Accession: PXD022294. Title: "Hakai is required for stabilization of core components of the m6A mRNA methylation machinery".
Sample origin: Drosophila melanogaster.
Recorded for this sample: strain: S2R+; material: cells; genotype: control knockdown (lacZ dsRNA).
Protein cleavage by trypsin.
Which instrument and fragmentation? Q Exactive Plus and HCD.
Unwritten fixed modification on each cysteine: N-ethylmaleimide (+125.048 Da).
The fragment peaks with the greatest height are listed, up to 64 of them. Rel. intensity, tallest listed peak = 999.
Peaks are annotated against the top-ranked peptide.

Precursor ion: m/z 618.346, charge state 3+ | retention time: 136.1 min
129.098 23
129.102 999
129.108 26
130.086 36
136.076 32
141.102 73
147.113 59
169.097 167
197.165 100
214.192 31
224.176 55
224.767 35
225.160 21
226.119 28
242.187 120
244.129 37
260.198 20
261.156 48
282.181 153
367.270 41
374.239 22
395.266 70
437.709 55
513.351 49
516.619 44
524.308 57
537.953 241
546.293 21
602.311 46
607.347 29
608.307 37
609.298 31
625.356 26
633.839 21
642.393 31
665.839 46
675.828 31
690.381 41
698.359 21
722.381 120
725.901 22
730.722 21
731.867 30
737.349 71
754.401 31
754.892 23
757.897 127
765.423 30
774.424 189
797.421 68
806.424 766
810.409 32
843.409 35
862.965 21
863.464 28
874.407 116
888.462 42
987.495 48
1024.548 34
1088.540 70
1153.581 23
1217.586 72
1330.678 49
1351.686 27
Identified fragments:
129.102: y1-H2O
130.086: y1-NH3
141.102: int(PA-CO)
147.113: y1
169.097: int(PA)
214.192: a2
224.176: b2-H2O
225.160: b2-NH3
242.187: b2
244.129: y2-NH3
261.156: y2
282.181: int(IPA)
374.239: y3
395.266: int(IPAL)
437.709: y7²⁺
524.308: int(PALLE)
537.953: y14³⁺
608.307: y5
609.298: y10²⁺
625.356: int(PALLET)
633.839: y11-CH4SO²⁺
665.839: y11²⁺
690.381: y12-CH4SO²⁺
722.381: y12²⁺
725.901: y13-CH4SO²⁺
737.349: y6
757.897: y13²⁺
774.424: y14-CH4SO²⁺
797.421: y14-H2O²⁺
806.424: y14²⁺
810.409: y7-CH4SO
862.965: y15²⁺
863.464: y15²⁺ iso1
874.407: y7
987.495: y8
1024.548: y9-CH4SO
1088.540: y9
1153.581: y10-CH4SO
1217.586: y10
1330.678: y11
Candidate sequences: {"KIPALLETIHESM[Oxidation]LNK": "99%"}
Calculated monoisotopic mass: 1852.0128 Da; Intensity explained: 84%; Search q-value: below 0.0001; Precursor neutral mass: 1852.016 Da